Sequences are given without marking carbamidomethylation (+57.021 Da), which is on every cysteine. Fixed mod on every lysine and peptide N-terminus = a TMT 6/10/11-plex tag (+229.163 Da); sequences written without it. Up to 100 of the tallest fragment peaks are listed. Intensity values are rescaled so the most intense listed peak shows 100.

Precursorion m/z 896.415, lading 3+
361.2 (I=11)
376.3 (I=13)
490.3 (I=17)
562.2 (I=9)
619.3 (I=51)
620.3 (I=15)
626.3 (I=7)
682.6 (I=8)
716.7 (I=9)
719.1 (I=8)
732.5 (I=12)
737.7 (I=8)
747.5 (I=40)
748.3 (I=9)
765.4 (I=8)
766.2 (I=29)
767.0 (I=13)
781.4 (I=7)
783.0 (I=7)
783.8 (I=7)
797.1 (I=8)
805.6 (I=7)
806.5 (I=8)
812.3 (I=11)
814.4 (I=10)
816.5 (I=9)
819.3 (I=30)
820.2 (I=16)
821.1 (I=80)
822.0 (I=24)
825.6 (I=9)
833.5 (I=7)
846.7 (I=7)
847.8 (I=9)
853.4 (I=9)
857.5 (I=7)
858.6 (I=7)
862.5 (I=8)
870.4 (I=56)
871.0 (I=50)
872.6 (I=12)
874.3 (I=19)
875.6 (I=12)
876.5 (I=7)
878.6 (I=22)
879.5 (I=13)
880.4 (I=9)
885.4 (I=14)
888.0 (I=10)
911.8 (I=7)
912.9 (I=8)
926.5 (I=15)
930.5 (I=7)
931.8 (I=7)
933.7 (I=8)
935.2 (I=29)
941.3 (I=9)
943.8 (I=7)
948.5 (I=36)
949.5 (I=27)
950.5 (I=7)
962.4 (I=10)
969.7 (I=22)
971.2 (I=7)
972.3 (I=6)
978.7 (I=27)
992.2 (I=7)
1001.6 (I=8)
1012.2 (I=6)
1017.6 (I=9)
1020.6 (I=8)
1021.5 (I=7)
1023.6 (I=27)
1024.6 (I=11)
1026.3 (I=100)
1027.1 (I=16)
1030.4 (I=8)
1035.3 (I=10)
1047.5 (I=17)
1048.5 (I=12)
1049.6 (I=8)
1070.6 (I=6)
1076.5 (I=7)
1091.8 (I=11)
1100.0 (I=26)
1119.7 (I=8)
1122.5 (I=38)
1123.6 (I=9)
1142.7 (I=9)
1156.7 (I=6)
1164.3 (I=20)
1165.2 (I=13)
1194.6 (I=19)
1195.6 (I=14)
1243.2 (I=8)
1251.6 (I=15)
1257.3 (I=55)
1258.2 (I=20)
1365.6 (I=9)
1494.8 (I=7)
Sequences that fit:
- FDSDAEEVENQFVESIEEWR (0.99)
Chemical formula: C115[13C]4H172N27[15N]O43 | Calculated mass: 2686.2238 Da | Share of listed intensity explained: 56% | Precursor neutral mass: 2686.223 Da | Order taken from the database: F1-A5
Fragment ions:
361.2 → y2
490.3 → y3
619.3 → y4
620.3 → y4 isotope
719.1 → y11++
732.5 → y5
747.5 → b11++
765.4 → b5
819.3 → y6
820.2 → y6 isotope
821.1 → b12++
870.4 → b13++
930.5 → y7-H2O
935.2 → b14++
948.5 → y7
949.5 → y7 isotope
969.7 → b15-H2O++
978.7 → b15++
1023.6 → b7
1024.6 → b7 isotope
1026.3 → b16-H2O++
1035.3 → b16++
1047.5 → y8
1048.5 → y8 isotope
1100.0 → b17++
1122.5 → b8
1123.6 → b8 isotope
1164.3 → b18++
1194.6 → y9
1195.6 → y9 isotope
1251.6 → b9
1257.3 → b19++
1365.6 → b10

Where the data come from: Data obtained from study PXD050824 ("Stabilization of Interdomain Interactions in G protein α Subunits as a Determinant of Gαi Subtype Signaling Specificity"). In terms of species, the sample is from Homo sapiens. Protein digestion was performed with trypsin. Fragmentation by CID; spectra measured on Orbitrap Fusion. MS2 resolution: low (0.5 m/z tolerance).